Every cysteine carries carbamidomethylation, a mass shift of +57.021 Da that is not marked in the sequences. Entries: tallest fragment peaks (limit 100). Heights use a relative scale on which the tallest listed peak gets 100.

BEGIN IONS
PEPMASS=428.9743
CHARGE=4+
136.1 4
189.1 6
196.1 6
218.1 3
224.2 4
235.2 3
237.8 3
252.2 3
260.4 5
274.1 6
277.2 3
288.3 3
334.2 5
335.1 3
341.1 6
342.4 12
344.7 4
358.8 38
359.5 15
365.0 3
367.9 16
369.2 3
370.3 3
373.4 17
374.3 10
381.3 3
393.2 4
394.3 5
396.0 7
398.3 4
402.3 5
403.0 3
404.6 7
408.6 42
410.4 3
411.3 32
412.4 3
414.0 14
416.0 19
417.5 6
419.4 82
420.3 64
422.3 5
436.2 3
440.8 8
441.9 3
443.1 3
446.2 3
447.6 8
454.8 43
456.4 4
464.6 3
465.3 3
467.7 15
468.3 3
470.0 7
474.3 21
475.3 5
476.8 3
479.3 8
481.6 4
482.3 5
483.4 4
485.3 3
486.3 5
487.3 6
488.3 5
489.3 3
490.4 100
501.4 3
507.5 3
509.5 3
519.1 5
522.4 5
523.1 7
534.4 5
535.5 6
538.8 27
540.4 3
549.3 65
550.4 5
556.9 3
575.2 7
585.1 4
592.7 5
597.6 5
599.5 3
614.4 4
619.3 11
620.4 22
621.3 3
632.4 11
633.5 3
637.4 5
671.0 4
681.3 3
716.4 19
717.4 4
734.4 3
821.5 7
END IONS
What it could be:
- NHEGHIGYAPYTILK, probability 99%
Calculated mass: 1711.8682 Da
Precursor mass error: -0.1 ppm
Bonds covered: 6 of 14
Interpreted peaks:
* 490.4 = b9 2+
* 454.8 = b8 2+
* 538.8 = b10 2+
* 620.4 = b11 2+ or y5-NH3
* 474.3 = y4
* 716.4 = y6-H2O
* 373.4 = y3 or b7 2+
* 367.9 = y6 2+
* 359.5 = b10 3+
* 414.0 = b11 3+
* 619.3 = y5-H2O
* 447.6 = b12 3+
* 575.2 = b5
* 475.3 = y4 13C
* 637.4 = y5
* 136.1 = imm(Y)
* 734.4 = y6

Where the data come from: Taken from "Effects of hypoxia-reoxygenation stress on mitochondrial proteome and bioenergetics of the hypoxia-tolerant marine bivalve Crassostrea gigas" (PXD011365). Organism(s): Magallana gigas. Sample details: material: gill mitochondria; extract: phosphoprotein-enriched mitochondrial proteins. For digestion, trypsin was used. Expect fragment mass errors of up to 0.5 m/z.